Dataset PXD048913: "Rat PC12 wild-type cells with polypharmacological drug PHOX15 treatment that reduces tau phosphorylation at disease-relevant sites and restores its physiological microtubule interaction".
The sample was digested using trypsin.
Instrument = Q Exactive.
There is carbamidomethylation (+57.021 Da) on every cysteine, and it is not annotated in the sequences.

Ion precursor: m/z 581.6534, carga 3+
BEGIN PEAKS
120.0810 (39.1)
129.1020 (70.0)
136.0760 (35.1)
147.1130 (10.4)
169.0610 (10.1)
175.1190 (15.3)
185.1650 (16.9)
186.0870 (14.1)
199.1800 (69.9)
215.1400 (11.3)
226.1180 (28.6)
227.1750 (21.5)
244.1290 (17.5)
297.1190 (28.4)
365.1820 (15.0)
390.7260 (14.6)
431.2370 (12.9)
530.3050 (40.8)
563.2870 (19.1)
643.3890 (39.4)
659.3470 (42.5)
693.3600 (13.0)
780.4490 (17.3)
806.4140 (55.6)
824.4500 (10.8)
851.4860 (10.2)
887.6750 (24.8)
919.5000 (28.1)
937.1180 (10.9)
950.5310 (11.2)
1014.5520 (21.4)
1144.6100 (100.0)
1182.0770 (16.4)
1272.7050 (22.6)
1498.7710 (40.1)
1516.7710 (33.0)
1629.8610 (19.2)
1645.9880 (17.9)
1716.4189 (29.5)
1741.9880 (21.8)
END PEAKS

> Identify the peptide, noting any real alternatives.
LLEDKPQIFGEQVAR
Posterior probability: 0.95

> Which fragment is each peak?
{"imm(F)": 120.0810, "y1": 175.1190, "a2": 199.1800, "PQ internal": 226.1180, "b2": 227.1750, "DK internal": 244.1290, "y6": 659.3470, "y7": 806.4140, "b7": 824.4500, "y8": 919.5000, "y10": 1144.6100, "y11": 1272.7050, "y13-H2O": 1498.7710, "y13": 1516.7710, "y14": 1629.8610}
Probable second peptide in the scan: QGQLVEHDQLRDEQDVYAHLVQQR, charge 5, m/z 581.69; its peaks: b2 186.0870, y3 431.2370, y4 530.3050, y5 643.3890, y6 780.4490, y7 851.4860, y8 1014.5520